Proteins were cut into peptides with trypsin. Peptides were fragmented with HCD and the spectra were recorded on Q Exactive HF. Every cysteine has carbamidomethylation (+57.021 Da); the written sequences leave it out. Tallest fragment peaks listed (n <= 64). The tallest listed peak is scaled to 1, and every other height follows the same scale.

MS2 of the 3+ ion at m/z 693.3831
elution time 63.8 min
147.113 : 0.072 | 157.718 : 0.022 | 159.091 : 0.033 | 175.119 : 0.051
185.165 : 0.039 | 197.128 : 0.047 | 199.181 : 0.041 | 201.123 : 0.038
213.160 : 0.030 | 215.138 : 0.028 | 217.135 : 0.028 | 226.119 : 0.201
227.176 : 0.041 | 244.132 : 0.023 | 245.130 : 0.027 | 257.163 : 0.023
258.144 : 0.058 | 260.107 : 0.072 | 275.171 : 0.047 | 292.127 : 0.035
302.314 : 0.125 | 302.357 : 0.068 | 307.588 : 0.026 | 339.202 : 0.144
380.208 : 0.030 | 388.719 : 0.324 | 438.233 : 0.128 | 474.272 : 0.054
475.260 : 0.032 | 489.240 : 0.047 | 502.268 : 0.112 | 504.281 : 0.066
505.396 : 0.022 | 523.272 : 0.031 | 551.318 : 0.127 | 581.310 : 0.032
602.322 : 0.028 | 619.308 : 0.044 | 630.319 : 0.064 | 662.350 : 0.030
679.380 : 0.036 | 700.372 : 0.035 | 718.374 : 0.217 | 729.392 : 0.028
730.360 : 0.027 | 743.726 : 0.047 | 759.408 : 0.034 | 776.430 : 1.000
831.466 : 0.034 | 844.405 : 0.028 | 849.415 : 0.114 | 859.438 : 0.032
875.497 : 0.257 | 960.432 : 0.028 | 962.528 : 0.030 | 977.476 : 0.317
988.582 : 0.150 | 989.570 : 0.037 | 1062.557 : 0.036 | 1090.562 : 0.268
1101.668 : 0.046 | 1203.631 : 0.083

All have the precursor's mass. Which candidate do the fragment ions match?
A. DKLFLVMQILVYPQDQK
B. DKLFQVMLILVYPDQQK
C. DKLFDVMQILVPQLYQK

Option C. The counts of b and y ions that match are 4 for A, 4 for B and 20 for C.

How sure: near certain, 99%
Labelled peaks: y_1+ 147.113, y_2+ 275.171, y_3+ 438.233, y_4+ 551.318, y_5+ 679.380, y_6+ 776.430, y_6++ 388.719, y_7+ 875.497, y_8+ 988.582, y_9+ 1101.668, b_2+ 244.132, b_4+ 504.281, b_5+ 619.308, b_6+ 718.374, b_7+ 849.415, b_8+ 977.476, b_8++ 489.240, b_9+ 1090.562, b_10+ 1203.631, b_10++ 602.322, y_2-H2O+ 257.163, y_2-NH3+ 258.144, y_5-NH3+ 662.350, y_6-NH3+ 759.408, y_6-NH3++ 380.208, b_2-H2O+ 226.119, b_3-H2O+ 339.202, b_6-H2O+ 700.372, a_9+ 1062.557, int LV-CO 185.165, int VP 197.128, int IL-CO 199.181, int LV 213.160, int IL 227.176, int MQ 260.107, int YQ 292.127, int PQLY 502.268